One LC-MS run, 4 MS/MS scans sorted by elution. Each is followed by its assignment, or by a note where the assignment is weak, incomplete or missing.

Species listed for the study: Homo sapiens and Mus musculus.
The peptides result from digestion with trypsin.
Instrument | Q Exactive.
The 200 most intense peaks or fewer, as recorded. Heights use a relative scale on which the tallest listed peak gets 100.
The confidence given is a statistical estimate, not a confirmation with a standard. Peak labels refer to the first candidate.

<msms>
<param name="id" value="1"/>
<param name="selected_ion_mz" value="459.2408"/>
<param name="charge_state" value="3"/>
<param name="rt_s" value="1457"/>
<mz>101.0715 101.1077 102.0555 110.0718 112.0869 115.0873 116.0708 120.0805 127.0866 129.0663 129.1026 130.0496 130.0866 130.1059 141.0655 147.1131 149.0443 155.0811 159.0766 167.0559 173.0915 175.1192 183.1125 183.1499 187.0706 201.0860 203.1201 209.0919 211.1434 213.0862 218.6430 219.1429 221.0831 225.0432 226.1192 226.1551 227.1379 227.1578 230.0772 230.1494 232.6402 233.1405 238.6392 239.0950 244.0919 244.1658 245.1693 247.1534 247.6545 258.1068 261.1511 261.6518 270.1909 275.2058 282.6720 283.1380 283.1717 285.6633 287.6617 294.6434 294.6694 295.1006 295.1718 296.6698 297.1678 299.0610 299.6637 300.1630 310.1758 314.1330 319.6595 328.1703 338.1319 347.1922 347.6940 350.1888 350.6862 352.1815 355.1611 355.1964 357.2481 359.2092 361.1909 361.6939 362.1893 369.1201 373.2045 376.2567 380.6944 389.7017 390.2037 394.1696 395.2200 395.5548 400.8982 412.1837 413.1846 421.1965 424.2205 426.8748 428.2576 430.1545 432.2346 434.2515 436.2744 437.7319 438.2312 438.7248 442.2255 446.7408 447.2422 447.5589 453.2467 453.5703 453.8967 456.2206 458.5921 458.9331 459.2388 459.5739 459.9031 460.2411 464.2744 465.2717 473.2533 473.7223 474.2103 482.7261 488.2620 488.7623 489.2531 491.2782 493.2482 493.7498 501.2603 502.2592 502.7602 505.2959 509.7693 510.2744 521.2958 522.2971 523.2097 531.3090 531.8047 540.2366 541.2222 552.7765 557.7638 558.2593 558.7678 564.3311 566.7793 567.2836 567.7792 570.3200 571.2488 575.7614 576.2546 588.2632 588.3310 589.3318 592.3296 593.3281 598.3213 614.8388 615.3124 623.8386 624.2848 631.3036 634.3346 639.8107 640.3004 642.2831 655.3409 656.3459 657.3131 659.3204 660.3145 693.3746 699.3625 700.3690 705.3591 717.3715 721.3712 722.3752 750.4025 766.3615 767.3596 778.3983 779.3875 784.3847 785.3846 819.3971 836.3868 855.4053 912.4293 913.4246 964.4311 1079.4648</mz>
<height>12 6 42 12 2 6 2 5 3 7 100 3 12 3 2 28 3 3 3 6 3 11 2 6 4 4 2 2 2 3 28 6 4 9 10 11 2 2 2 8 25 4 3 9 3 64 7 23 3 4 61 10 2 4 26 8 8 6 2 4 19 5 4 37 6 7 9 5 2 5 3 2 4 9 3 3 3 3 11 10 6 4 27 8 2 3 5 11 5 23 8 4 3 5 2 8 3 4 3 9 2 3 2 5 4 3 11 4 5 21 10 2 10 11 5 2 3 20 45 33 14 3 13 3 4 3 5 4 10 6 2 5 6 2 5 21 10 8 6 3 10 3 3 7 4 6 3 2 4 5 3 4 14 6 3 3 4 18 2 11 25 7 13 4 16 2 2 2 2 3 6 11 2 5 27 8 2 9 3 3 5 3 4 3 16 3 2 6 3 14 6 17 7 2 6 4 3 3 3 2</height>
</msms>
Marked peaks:
y(1) +K	147.1131
y(2) +P	244.1658
y(3) +E	373.2045
y(5) +PQ	598.3213
y(5)^2	299.6637
y(6) +G	655.3409
y(6)^2	328.1703
y(7) +E	784.3847
b(2) +LR	270.1909
b(4) +GH	464.2744
b(4)^2	232.6402
b(5) +G	521.2958
b(5)^2	261.1511
b(6) +A	592.3296
b(6)^2	296.6698
b(7) +E	721.3712
b(7)^2	361.1909
b(8) +G	778.3983
b(8)^2	389.7017
b(9)^2 +P	438.2312
b(10)^2 +Q	502.2592
b(11)^2 +E	566.7793
b(12)^2 +P	615.3124
y(1)-H2O	129.1026
y(1)-NH3	130.0866
y(2)-H2O	226.1551
y(2)-NH3	227.1379
y(3)-H2O	355.1964
y(6)-NH3^2	319.6595
b(2)-NH3^2	127.0866
b(6)-H2O^2	287.6617
b(7)-H2O^2	352.1815
b(8)-H2O^2	380.6944
b(10)-H2O^2	493.2482
b(11)-NH3^2	558.2593
a(8)	750.4025
precursor-NH3^3	453.5703
precursor^3	459.2388
internal-GA	129.0663
internal-GP	155.0811
internal-EG-CO	159.0766
internal-AE-CO	173.0915
internal-EG	187.0706
internal-AE	201.0860
internal-PQ	226.1192
internal-QE	258.1068
internal-GPQ	283.1380
internal-PQE	355.1611
internal-EGPQ	412.1837
imm Q	101.0715
imm K	101.1077
imm E	102.0555
imm H	110.0718
imm R-NH3	112.0869
y(1)-H2O isotope	130.1059
y(2)-H2O isotope	227.1578
b(4)^2 isotope	233.1405
y(2) isotope	245.1693
b(5)^2 isotope	261.6518
y(5)^2 isotope	300.1630
b(7)^2 isotope	361.6939
b(8)^2 isotope	390.2037
internal-EGPQ isotope	413.1846
precursor^3 isotope	459.5739
b(10)-H2O^2 isotope	493.7498
b(10)^2 isotope	502.7602
b(5) isotope	522.2971
b(11)^2 isotope	567.2836
b(6) isotope	593.3281
y(6) isotope	656.3459
b(7) isotope	722.3752
y(7) isotope	785.3846
Assignment: LRGHGAEGPQEPK 0.99
Error: +0.1 ppm
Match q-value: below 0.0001

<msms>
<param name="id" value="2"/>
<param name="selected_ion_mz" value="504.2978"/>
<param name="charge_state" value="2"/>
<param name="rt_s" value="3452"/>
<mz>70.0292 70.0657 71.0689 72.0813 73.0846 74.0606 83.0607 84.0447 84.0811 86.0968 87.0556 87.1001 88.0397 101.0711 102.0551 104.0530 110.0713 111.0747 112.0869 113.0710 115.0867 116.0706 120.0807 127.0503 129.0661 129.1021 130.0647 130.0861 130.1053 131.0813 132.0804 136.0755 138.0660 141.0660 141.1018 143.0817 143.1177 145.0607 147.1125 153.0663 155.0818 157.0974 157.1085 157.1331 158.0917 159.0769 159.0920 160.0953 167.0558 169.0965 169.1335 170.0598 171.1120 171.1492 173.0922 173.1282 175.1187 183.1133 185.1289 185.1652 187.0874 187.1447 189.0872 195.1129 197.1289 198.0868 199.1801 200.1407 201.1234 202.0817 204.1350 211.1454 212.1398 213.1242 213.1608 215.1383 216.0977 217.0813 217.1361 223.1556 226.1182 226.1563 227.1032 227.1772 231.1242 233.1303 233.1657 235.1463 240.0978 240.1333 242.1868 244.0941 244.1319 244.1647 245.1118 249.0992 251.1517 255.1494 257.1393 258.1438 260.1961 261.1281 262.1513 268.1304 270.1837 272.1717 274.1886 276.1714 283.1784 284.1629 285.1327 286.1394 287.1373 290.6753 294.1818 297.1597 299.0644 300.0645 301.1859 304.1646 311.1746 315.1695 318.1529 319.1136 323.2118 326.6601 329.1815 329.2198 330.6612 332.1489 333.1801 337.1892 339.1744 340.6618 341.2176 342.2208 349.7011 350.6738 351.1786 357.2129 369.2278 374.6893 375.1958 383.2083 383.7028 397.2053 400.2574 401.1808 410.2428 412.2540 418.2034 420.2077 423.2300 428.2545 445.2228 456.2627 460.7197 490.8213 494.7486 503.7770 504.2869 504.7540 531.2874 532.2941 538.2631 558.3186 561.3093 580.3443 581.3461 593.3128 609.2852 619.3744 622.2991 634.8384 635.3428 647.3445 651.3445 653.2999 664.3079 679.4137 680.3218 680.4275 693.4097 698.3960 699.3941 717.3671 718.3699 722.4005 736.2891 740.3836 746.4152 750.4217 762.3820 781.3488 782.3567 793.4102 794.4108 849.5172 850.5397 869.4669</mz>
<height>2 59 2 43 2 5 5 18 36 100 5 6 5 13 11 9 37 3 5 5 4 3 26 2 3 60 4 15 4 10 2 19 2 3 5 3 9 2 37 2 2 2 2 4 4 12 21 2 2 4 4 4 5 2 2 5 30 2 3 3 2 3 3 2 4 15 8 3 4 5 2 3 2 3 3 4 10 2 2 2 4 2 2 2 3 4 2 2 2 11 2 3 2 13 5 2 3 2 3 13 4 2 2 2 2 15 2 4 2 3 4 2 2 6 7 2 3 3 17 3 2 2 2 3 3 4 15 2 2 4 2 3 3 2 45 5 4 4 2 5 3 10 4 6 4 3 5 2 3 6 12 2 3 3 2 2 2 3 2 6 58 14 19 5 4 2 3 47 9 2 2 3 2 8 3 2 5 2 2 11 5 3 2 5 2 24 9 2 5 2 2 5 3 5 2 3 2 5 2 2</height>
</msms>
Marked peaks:
y(1) +K	147.1125
y(2) +I	260.1961
y(5) +QKY	679.4137
b(2) +QS	216.0977
b(3) +I	329.1815
y(1)-H2O	129.1021
y(1)-NH3	130.0861
y(2)-H2O	242.1868
b(2)-H2O	198.0868
b(3)-H2O	311.1746
b(5)-H2O^2	284.1629
a(1)	101.0711
a(3)	301.1859
imm Q-NH3	84.0447
imm K-NH3	84.0811
imm L/I	86.0968
imm Y	136.0755
imm L/I isotope	87.1001
y(1)-H2O isotope	130.1053
Assignment: QSIQKYIK 0.70

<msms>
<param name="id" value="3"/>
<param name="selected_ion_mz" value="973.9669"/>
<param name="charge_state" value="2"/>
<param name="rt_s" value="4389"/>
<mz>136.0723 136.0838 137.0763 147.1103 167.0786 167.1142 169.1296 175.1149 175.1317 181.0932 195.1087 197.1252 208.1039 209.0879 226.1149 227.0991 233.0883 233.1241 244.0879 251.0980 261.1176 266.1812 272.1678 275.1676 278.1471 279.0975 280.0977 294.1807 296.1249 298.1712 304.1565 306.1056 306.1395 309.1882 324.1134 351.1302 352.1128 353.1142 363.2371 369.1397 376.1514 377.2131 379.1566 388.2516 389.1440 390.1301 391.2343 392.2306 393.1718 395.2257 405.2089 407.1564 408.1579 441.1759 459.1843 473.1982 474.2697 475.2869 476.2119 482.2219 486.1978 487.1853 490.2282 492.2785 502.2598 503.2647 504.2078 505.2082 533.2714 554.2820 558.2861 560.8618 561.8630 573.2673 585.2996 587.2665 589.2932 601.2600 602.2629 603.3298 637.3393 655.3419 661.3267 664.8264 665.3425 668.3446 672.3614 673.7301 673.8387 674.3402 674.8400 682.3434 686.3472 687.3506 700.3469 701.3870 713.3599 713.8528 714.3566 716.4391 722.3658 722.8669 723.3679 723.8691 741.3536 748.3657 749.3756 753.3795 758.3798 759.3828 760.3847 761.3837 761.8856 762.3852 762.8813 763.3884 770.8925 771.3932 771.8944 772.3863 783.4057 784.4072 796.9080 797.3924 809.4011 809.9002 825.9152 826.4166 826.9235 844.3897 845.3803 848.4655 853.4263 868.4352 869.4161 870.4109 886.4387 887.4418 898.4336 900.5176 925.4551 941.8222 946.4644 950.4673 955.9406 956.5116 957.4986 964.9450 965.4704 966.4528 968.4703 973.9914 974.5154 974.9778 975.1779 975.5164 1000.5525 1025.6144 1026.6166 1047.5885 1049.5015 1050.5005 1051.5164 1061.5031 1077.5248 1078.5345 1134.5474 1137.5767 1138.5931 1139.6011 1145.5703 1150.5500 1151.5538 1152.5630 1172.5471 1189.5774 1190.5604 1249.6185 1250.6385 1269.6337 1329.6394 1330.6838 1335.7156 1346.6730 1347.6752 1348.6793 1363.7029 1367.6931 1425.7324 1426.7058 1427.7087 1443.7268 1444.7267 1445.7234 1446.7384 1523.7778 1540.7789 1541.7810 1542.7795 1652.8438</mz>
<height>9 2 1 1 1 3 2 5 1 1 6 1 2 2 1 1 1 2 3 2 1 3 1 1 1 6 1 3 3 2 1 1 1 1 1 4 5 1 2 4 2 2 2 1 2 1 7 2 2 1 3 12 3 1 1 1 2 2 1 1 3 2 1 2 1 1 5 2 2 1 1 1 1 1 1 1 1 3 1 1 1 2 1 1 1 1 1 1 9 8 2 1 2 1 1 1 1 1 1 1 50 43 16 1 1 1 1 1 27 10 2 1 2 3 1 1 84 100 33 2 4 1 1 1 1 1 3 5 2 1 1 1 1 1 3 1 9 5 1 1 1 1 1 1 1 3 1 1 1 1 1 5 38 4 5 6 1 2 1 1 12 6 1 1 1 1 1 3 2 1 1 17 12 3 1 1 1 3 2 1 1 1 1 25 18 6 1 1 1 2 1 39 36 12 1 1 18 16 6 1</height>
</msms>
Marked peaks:
y(3) +TER	405.2089
y(4) +Q	533.2714
y(5) +Q	661.3267
y(6) +P	758.3798
y(7) +Q	886.4387
y(8) +Y	1049.5015
y(9) +T	1150.5500
y(10) +V	1249.6185
y(11) +P	1346.6730
y(11)^2	673.8387
y(12) +P	1443.7268
y(12)^2	722.3658
y(13) +P	1540.7789
y(13)^2	770.8925
b(2) +YD	279.0975
b(3) +Q	407.1564
b(4) +P	504.2078
b(5) +P	601.2600
b(8) +PVT	898.4336
b(9) +Y	1061.5031
y(6)-NH3	741.3536
y(7)-H2O	868.4352
y(7)-NH3	869.4161
y(11)-NH3	1329.6394
y(12)-NH3	1426.7058
y(12)-H2O^2	713.3599
y(12)-NH3^2	713.8528
y(13)-H2O^2	761.8856
y(13)-NH3^2	762.3852
y(14)-H2O^2	825.9152
b(3)-H2O	389.1440
b(3)-NH3	390.1301
b(4)-H2O	486.1978
b(4)-NH3	487.1853
a(4)	476.2119
a(5)	573.2673
internal-PPV	294.1807
internal-PPPV	391.2343
internal-TYQP	490.2282
internal-PPPVT	492.2785
internal-PPPVTY	655.3419
internal-PPVTYQ	686.3472
b(2) isotope	280.0977
b(3) isotope	408.1579
b(4) isotope	505.2082
b(5) isotope	602.2629
y(11)^2 isotope	674.3402
y(11)^2 2nd isotope	674.8400
internal-PPVTYQ isotope	687.3506
y(12)-NH3^2 isotope	714.3566
y(12)^2 isotope	722.8669
y(12)^2 2nd isotope	723.3679
y(12)^2 3rd isotope	723.8691
y(6) isotope	759.3828
y(6) 2nd isotope	760.3847
y(6) 3rd isotope	761.3837
y(13)-NH3^2 isotope	762.8813
y(13)-NH3^2 2nd isotope	763.3884
y(13)^2 isotope	771.3932
y(13)^2 2nd isotope	771.8944
y(14)-H2O^2 isotope	826.4166
y(14)-H2O^2 2nd isotope	826.9235
y(7) isotope	887.4418
y(8) isotope	1050.5005
y(9) isotope	1151.5538
y(9) 2nd isotope	1152.5630
y(11) isotope	1347.6752
y(11) 2nd isotope	1348.6793
y(12)-NH3 isotope	1427.7087
y(12) isotope	1444.7267
y(12) 2nd isotope	1445.7234
y(12) 3rd isotope	1446.7384
y(13) isotope	1541.7810
y(13) 2nd isotope	1542.7795
Assignment: YDQPPPVTYQPQQTER 0.99
Error: +1.2 ppm
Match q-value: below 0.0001

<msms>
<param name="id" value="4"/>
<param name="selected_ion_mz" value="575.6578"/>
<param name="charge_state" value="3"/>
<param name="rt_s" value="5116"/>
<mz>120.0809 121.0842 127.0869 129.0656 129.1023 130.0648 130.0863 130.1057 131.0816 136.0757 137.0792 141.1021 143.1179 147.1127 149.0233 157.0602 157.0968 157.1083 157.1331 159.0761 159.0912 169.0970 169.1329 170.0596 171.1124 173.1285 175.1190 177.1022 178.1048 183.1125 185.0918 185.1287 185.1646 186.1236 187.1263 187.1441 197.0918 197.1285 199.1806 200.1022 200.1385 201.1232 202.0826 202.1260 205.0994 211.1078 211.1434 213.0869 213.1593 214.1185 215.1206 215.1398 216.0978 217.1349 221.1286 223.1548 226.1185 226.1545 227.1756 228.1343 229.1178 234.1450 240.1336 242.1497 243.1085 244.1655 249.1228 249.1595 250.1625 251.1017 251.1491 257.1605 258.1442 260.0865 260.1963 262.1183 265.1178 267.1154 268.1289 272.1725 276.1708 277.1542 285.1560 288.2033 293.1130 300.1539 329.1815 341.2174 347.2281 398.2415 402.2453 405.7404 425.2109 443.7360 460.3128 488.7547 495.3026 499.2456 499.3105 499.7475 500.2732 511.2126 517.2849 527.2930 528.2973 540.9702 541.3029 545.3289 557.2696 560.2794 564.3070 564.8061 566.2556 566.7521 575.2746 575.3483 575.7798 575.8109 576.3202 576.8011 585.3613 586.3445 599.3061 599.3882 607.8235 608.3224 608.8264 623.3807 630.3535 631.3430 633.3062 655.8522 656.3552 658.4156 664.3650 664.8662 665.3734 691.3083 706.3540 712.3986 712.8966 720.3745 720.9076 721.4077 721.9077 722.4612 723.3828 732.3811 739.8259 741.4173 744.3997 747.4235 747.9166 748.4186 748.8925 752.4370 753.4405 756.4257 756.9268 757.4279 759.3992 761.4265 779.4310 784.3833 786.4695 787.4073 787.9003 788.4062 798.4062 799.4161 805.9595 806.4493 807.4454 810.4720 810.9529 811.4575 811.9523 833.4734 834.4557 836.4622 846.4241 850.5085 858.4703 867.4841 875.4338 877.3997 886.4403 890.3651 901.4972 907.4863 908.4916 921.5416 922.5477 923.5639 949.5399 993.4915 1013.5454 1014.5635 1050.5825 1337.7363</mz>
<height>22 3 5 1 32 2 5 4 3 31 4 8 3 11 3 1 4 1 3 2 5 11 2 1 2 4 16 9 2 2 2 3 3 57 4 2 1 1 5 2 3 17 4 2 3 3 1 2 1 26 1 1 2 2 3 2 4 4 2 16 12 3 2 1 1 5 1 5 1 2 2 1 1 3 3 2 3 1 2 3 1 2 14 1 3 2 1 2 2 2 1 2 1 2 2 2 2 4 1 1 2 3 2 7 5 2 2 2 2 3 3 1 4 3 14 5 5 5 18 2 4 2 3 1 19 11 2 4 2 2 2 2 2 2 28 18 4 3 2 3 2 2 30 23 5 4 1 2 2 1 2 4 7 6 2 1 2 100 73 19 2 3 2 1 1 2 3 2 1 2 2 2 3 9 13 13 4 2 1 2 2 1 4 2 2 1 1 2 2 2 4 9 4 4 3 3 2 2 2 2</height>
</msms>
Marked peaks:
y(1) +R	175.1190
y(4) +PAR	499.3105
y(5) +S	586.3445
y(7)^2 +YH	443.7360
y(8)^2 +L	500.2732
y(9)^2 +Q	564.3070
y(10)^2 +S	607.8235
y(11)^2 +L	664.3650
y(12)^2 +L	720.9076
y(13)^2 +A	756.4257
y(14)^2 +V	805.9595
b(2) +NV	214.1185
b(3) +A	285.1560
b(4) +L	398.2415
y(1)-H2O	157.1083
y(10)-NH3^2	599.3061
y(11)-NH3^2	655.8522
y(12)-NH3^2	712.3986
y(13)-H2O^2	747.4235
y(13)-NH3^2	747.9166
b(2)-NH3	197.0918
b(3)-NH3	268.1289
a(2)	186.1236
a(3)	257.1605
internal-PA-CO	141.1021
internal-VA-CO	143.1179
internal-SP-CO	157.0968
internal-AL-CO	157.1331
internal-PA	169.0970
internal-VA	171.1124
internal-LS-CO	173.1285
internal-LS-H2O	183.1125
internal-SP	185.0918
internal-AL	185.1287
internal-LL-CO	199.1806
internal-LS	201.1232
internal-SQ	216.0978
internal-LL	227.1756
internal-QL	242.1497
internal-LY-CO	249.1595
internal-LY	277.1542
internal-LSQ	329.1815
imm Y	136.0757
imm Y isotope	137.0792
a(2) isotope	187.1263
internal-LS isotope	202.1260
b(2) isotope	215.1206
internal-LY-CO isotope	250.1625
y(9)^2 isotope	564.8061
y(10)^2 isotope	608.3224
y(10)^2 2nd isotope	608.8264
y(11)-NH3^2 isotope	656.3552
y(11)^2 isotope	664.8662
y(11)^2 2nd isotope	665.3734
y(12)-NH3^2 isotope	712.8966
y(12)^2 isotope	721.4077
y(12)^2 2nd isotope	721.9077
y(13)-NH3^2 isotope	748.4186
y(13)^2 isotope	756.9268
y(13)^2 2nd isotope	757.4279
Assignment: NVALLSQLYHSPARR 0.90
Error: +2.0 ppm
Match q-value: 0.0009